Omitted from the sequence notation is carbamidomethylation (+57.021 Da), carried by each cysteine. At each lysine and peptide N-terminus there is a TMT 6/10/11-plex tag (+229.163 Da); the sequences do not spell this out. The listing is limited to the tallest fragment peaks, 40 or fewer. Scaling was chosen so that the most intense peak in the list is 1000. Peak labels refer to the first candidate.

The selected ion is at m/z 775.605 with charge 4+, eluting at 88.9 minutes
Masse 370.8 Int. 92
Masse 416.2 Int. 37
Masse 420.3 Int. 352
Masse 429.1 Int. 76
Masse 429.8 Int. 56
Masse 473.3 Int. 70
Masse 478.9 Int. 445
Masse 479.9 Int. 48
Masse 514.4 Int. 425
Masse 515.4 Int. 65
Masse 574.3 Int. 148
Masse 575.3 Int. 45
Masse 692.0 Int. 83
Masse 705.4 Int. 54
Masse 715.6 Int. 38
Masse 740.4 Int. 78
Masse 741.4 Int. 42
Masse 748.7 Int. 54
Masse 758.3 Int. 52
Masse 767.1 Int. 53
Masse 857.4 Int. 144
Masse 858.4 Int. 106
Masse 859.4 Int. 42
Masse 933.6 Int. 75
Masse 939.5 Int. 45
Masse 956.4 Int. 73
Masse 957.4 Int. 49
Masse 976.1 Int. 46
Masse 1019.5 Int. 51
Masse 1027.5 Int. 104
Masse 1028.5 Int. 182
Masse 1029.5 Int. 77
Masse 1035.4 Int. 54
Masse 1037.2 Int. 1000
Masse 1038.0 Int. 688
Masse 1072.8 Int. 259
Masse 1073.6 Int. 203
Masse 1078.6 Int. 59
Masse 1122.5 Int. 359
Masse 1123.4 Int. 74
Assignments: 416.2: y3; 478.9: b7²⁺; 514.4: b8²⁺; 574.3: b3; 575.3: b3 13C; 705.4: y5; 740.4: b5-H2O; 741.4: b5-H2O 13C; 758.3: b5; 857.4: b6 or b15²⁺; 956.4: b7; 957.4: b7 13C; 1027.5: b8; 1035.4: y8; 1037.2: y18²⁺; 1072.8: y19²⁺
Candidates, best first:
1. SPCPSVVAPVCGSDASTYSNECELQR (confidence 90%)
Mods: only the fixed ones | Chemical formula: C124[13C]4H204N35[15N]O47S3 | Calculated monoisotopic mass: 3098.3946 Da | Share of listed intensity explained: 50% | Bond coverage: 7 of 25 | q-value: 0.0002 | Precursor neutral mass: 3098.391 Da

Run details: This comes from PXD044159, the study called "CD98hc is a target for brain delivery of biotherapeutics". organism=Homo sapiens. Proteins were subjected to digestion with trypsin. MS instrument: Orbitrap Fusion | fragmentation: CID. MS2 resolution: low (0.5 m/z tolerance).